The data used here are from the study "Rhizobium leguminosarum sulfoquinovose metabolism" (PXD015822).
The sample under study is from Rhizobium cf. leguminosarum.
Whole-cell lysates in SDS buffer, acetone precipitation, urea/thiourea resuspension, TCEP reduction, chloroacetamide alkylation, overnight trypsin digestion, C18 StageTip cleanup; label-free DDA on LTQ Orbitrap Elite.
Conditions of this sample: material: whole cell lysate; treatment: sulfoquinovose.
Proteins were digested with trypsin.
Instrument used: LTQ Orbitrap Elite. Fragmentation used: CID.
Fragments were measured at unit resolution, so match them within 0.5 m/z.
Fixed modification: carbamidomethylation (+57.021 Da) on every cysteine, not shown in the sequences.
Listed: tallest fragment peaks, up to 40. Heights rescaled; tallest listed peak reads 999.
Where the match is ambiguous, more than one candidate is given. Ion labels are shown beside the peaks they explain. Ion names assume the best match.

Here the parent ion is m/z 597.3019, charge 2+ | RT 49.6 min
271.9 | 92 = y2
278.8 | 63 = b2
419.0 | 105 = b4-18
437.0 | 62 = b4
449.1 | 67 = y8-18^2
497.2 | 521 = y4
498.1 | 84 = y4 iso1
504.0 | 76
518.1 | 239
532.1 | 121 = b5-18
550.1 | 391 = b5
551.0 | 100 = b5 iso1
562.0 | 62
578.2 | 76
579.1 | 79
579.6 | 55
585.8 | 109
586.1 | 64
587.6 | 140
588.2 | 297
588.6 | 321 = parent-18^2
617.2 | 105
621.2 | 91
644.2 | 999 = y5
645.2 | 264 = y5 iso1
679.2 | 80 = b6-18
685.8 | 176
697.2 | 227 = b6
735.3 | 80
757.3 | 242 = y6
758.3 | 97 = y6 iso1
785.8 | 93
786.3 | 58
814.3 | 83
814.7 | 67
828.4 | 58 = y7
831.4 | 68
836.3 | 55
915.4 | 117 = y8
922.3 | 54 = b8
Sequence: YDSAIFPQPR
Est. probability: 0.99
Elemental formula: C55H80N14O16; Calculated monoisotopic mass: 1192.5877 Da; Share of listed intensity explained: 66%; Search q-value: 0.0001; Order taken from the database: Y1-D2, P7-Q8, P9-R10